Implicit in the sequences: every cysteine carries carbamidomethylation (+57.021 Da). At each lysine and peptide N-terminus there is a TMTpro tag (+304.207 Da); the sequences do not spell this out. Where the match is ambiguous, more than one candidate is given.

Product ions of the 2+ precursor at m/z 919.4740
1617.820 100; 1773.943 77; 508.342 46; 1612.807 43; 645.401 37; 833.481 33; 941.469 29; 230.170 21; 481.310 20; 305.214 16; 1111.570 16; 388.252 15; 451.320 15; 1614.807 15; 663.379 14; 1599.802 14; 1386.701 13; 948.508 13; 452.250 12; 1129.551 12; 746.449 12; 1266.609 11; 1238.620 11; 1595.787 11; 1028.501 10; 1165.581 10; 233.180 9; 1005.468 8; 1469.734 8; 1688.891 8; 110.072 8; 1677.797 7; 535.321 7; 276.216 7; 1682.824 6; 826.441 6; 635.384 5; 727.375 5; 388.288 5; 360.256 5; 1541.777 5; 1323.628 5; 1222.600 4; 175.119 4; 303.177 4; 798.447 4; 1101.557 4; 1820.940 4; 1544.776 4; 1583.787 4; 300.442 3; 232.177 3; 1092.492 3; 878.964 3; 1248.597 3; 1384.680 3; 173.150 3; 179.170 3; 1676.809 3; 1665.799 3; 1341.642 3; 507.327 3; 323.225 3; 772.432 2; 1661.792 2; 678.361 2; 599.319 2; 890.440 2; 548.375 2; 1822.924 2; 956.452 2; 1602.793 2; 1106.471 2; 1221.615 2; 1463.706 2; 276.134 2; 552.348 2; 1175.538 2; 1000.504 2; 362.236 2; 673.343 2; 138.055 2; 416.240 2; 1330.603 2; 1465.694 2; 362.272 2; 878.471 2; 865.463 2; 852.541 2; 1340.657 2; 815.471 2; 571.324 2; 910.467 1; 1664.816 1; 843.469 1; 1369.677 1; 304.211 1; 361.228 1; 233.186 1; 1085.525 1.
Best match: M[+15.9949]FQYDSTHGK
How sure: near certain
Mods: oxidation on M1
Formula: C69[13C]14H126N16[15N]4O24S
Share of listed intensity explained: 41%
Source protein: Glyceraldehyde-3-phosphate dehydrogenase (GAPDH, P04406)
Protein's organism: Homo sapiens
Precursor neutral mass: 1836.933 Da
Peptide ends: one end was not made by the enzyme
Fragment ions: 110.072 is imm. H, 305.214 is tag ion, 451.320 is y1+, 452.250 is b1+, 508.342 is y2+, 535.321 is b2-CH4SO+, 571.324 is a2+, 599.319 is b2+, 645.401 is y3+, 663.379 is b3-CH4SO+, 727.375 is b3+, 746.449 is y4+, 815.471 is y5-H2O+, 826.441 is b4-CH4SO+, 833.481 is y5+, 890.440 is b4+, 910.467 is parent-H2O++, 941.469 is b5-CH4SO+, 948.508 is y6+, 1005.468 is b5+, 1028.501 is b6-CH4SO+, 1092.492 is b6+, 1111.570 is y7+, 1129.551 is b7-CH4SO+, 1175.538 is b7-H2O+, 1221.615 is y8-H2O+, 1222.600 is y8-NH3+, 1266.609 is b8-CH4SO+, 1323.628 is b9-CH4SO+, 1330.603 is b8+, 1369.677 is y9-NH3+, 1386.701 is y9+

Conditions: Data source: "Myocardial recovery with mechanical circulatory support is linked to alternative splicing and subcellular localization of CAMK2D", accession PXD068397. Species sampled: Homo sapiens. The proteins were cleaved with trypsin. The data come from Q Exactive HF-X. Processing: isotope clusters collapsed and converted to charge 1; other peaks left as measured.